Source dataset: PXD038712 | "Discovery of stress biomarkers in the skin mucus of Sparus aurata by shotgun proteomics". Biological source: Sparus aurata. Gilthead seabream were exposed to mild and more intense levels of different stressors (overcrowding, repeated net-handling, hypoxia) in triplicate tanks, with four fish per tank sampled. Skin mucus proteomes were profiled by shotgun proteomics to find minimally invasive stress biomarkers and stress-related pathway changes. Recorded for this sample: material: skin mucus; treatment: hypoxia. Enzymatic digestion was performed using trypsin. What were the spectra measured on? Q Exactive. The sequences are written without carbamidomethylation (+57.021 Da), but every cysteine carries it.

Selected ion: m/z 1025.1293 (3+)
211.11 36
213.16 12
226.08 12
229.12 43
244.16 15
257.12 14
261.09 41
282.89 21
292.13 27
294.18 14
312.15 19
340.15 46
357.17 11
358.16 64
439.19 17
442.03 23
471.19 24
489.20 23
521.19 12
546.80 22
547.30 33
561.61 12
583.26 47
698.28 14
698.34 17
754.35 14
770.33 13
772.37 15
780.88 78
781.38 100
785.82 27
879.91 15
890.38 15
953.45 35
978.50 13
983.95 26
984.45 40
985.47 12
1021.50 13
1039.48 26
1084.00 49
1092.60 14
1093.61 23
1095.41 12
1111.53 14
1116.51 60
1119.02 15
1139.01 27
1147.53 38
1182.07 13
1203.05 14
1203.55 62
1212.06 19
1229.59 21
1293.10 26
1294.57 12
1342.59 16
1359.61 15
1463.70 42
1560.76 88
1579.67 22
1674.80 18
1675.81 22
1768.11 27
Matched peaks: 211.11 (b(2)-H2O) | 229.12 (b(2)) | 257.12 (internal QGA) | 261.09 (internal EM) | 292.13 (internal YQ) | 340.15 (b(3)-H2O) | 358.16 (b(3)) | 471.19 (b(4)-H2O) | 489.20 (b(4)) | 583.26 (y(4)) | 698.28 (y(5)) | 772.37 (y(13)-NH3 2+) | 780.88 (y(13) 2+) | 781.38 (y(13) 2+ M+1) | 953.45 (y(8)) | 983.95 (y(16) 2+) | 984.45 (y(16) 2+ M+1) | 1039.48 (y(17)-NH3 2+) | 1116.51 (y(9)) | 1119.02 (y(19) 2+) | 1139.01 (y(20)-NH3 2+) | 1147.53 (y(20) 2+) | 1203.05 (y(21)-NH3 2+) | 1229.59 (y(10)) | 1293.10 (y(22) 2+) | 1294.57 (b(23)-NH3 2+) | 1359.61 (b(24)-H2O 2+) | 1463.70 (y(12)) | 1560.76 (y(13)) | 1674.80 (y(14)) | 1675.81 (y(14) M+1)
Proposed sequence: EVEMYQGAAQYENPPHIYALADNMYR
Assignment confidence: very strong, 99%
Modified residues: none
Chemical formula: C136H197N35O43S2
Explained intensity: 63%
Cleavages seen: 14 of 25
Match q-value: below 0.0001
Taxon: Sparus aurata
Measured neutral mass: 3072.366 Da
Order taken from the database: E1-V2, Y5-Q6, A8-Q10, Y11-E12, P15-H16, A19-A21, N23-R26